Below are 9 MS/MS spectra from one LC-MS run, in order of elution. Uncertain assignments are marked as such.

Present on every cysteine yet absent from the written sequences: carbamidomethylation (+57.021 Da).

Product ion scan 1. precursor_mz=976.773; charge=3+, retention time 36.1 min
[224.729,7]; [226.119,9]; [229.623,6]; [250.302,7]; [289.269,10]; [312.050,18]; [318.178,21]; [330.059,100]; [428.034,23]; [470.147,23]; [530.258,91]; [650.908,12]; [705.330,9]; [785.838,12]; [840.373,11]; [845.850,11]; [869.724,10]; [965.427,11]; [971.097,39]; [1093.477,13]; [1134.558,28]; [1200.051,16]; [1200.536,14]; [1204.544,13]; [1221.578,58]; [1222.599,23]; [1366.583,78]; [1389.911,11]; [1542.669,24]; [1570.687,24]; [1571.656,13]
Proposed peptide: DEGGPGHRPQYGDGFHSAYVRDPDGNK
Match confidence: 60%
Peaks accounted for: y5 (530.258) | b13 (1366.583) | y11 (1221.578) | parent-NH3+++ (971.097) | y10 (1134.558) | a15 (1542.669) | b15 (1570.687) | y3 (318.178) | b22++ (1200.051) | b15++ (785.838) | b16-NH3++ (845.850) | int PQ (226.119)

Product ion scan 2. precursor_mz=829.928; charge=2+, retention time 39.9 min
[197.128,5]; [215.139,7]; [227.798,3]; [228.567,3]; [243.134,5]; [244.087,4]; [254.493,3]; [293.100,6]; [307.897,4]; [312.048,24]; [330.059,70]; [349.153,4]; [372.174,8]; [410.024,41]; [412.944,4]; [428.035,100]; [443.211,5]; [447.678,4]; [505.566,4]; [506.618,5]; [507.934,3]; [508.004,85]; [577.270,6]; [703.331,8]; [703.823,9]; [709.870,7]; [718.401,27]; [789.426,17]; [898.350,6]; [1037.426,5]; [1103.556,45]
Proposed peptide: IEEALGEQAPFNGRK
Match confidence: 90%
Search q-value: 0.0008
Peaks accounted for: y10 (1103.556) | y6 (718.401) | y7 (789.426) | b3 (372.174) | a2 (215.139) | b4 (443.211) | b2 (243.134)

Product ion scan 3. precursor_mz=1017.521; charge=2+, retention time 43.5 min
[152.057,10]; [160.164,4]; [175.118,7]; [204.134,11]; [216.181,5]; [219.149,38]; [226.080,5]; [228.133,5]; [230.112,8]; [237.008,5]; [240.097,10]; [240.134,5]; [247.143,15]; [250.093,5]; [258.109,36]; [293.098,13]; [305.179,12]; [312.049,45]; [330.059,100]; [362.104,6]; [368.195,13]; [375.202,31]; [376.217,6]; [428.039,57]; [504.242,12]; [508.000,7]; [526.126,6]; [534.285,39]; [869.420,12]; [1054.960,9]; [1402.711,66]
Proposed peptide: FVQEKPGAECQLLGTATGK
Match confidence: 90%
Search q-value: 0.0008
Peaks accounted for: y14 (1402.711) | y6 (534.285) | a2 (219.149) | int GAE (258.109) | b3 (375.202) | b2 (247.143) | y3 (305.179) | b4 (504.242) | y2 (204.134) | int GAE-H2O (240.097) | int GTA (230.112) | y4 (376.217)

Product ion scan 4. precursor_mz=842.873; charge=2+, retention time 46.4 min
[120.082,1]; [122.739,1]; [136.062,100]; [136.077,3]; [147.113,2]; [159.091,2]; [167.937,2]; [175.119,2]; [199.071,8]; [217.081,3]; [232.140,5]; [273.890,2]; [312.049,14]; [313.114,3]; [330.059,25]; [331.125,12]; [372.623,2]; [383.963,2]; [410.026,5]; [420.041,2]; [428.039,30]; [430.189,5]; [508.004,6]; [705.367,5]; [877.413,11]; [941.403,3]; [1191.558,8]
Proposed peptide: DTNVWQGDYQM(+15.99)VGR
Match confidence: 90%
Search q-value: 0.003
Peaks accounted for: b3 (331.125) | y8-CH4SO (877.413) | b2-H2O (199.071) | y6-CH4SO (705.367) | b4 (430.189) | y2 (232.140) | Imm-Y (136.077) | b3-H2O (313.114) | b2 (217.081) | y8 (941.403) | Imm-W (159.091) | y1 (175.119)

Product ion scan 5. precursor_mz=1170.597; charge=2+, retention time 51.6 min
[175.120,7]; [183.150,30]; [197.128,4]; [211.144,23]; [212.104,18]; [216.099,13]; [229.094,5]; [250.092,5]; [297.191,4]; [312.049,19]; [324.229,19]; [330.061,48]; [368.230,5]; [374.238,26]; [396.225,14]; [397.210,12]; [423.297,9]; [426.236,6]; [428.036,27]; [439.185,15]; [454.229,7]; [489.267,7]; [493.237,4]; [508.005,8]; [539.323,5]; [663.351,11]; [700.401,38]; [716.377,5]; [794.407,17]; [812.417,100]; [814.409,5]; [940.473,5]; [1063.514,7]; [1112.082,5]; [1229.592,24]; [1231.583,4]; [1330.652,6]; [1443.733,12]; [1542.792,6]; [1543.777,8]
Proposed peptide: SQPIIVVDGSGMQAQEPASALNK
Match confidence: 60%
Peaks accounted for: y8-NH3 (812.417) | y7 (700.401) | y3 (374.238) | int PII (324.229) | b2 (216.099) | int PIIV (423.297) | b4 (426.236) | b5 (539.323) | y9-NH3 (940.473)

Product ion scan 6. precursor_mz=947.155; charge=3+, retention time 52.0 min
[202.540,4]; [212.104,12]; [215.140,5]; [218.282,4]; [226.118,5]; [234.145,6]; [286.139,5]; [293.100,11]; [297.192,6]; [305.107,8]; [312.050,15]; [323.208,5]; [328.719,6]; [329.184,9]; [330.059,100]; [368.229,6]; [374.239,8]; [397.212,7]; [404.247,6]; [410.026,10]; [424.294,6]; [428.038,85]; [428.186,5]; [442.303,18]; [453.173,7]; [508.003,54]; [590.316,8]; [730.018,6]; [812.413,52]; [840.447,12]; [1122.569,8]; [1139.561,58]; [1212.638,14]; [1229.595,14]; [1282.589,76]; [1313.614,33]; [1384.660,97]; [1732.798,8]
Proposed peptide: LTKVGPISVGPSGGEFSSPSDLHDQLSK
Match confidence: 90%
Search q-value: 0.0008
Peaks accounted for: y10 (1139.561) | b4 (442.303) | y7 (840.447) | y5 (590.316) | b4-H2O (424.294) | y2 (234.145) | b2 (215.140)

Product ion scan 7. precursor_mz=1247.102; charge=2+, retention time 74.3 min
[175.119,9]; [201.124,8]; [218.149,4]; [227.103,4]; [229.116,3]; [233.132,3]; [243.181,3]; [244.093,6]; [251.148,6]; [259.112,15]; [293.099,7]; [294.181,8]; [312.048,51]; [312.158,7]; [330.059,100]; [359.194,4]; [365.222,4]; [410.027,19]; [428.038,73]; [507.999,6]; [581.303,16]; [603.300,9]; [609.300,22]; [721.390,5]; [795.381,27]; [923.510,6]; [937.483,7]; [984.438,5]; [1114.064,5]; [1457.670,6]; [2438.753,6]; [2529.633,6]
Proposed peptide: GSDVLHWAEGELYVTDNEIAFK
Match confidence: 90%
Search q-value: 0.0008
Peaks accounted for: b7 (795.381) | b6 (609.300) | a6 (581.303) | y2 (294.181) | b13 (1457.670) | y6 (721.390) | y3 (365.222)

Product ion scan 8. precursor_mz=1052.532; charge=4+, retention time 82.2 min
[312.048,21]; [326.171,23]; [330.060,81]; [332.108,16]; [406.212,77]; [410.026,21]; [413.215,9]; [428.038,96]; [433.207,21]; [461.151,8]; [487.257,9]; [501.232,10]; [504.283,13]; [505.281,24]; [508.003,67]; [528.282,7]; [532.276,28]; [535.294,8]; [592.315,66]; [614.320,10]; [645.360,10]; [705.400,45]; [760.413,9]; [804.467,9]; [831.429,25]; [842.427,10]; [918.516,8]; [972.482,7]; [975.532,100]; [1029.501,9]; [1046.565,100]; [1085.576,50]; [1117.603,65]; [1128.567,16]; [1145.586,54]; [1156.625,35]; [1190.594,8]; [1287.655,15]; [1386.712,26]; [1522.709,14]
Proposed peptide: FGVEVIADTNVPLDPNVHQAIAMVESEDVAAGNVLSVMQK
Match confidence: 90%
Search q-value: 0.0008
Peaks accounted for: y9 (975.532) | y10 (1046.565) | y3 (406.212) | y5 (592.315) | y11 (1117.603) | b11 (1145.586) | y6 (705.400) | b5 (532.276) | b8 (831.429) | y4 (505.281) | int PLD (326.171) | b4 (433.207) | b11-NH3 (1128.567) | int SED (332.108) | a5 (504.283) | b6 (645.360) | y7 (804.467) | b10-NH3 (1029.501) | int ESED (461.151) | y8 (918.516)

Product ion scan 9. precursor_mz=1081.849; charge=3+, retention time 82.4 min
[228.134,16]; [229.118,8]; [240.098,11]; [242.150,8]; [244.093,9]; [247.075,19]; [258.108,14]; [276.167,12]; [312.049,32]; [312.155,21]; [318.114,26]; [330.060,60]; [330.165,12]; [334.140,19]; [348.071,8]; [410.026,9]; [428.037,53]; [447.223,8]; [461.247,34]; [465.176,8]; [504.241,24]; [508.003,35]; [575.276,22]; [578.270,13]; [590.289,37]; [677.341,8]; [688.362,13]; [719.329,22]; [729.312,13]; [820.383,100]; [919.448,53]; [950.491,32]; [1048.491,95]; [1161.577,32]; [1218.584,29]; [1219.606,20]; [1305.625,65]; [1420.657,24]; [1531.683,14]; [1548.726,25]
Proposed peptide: MDAFIQYGIVAGVQAMQDSGLEVTEENATR
Match confidence: 99%
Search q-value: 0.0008
Peaks accounted for: y7 (820.383) | y9 (1048.491) | y12 (1305.625) | y8 (919.448) | y5 (590.289) | y4 (461.247) | y10 (1161.577) | y11 (1218.584) | b3 (318.114) | y14 (1548.726) | y13 (1420.657) | y6 (719.329) | int EVT-H2O (312.155) | int DAF (334.140) | b2 (247.075) | int VQ (228.134) | y14-NH3 (1531.683) | b5 (578.270) | int EVT (330.165) | y2 (276.167) | int QD (244.093) | b4 (465.176) | int DAFI (447.223) | int IQ (242.150) | int EV (229.118)

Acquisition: Protein digestion was performed with trypsin.